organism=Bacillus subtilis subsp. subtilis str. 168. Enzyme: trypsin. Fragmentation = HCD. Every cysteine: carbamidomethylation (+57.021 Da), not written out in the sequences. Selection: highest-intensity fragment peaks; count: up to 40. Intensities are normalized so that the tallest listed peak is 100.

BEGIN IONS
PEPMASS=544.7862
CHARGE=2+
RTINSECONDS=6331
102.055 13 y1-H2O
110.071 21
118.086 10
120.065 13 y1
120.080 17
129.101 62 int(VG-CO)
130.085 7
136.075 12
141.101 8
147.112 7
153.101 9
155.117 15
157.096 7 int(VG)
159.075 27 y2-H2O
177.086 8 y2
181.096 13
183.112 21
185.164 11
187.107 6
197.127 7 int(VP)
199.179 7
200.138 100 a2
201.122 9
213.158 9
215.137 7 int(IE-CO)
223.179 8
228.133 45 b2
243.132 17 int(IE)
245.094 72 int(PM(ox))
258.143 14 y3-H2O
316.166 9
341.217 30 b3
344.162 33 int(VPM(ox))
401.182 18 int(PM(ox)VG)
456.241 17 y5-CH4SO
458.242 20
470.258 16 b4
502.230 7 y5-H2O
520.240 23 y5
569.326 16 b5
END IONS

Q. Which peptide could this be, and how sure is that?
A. NLIEVPM(ox)VGT
How sure: 0.99